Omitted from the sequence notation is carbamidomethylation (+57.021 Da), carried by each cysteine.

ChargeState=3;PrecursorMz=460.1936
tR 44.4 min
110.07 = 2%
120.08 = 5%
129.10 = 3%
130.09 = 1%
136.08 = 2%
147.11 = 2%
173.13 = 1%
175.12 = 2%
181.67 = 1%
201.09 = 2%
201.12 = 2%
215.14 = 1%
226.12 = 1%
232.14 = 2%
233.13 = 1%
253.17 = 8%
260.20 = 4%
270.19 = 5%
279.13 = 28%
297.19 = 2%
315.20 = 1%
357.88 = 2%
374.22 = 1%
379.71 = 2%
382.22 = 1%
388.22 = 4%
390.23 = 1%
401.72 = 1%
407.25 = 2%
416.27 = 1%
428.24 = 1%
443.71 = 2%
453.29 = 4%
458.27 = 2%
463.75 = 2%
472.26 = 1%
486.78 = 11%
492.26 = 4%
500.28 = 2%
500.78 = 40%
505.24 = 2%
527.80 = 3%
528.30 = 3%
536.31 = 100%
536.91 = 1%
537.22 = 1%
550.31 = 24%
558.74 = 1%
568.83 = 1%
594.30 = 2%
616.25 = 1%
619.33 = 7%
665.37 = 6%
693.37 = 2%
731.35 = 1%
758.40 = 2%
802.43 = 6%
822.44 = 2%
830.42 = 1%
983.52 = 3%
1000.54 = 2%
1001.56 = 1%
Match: FDDDYGRYDGR 90%
Elemental formula: C59H79N17O22
Theoretical neutral mass: 1377.5586 Da
Intensity explained: 5%
Bonds covered: 5 of 10
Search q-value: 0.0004
Protein's organism: Mycobacterium tuberculosis
Order not fixed by the main ion series: Y5-D9
Peak labels: 175.12 = y(1); 232.14 = y(2); 443.71 = y(7)++; 558.74 = y(9)++; 616.25 = y(10)++; 120.08 = Imm-F; 136.08 = Imm-Y

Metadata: Sample organism: Mycobacterium tuberculosis H37Rv. The protease here was trypsin. These spectra were measured on Orbitrap Eclipse.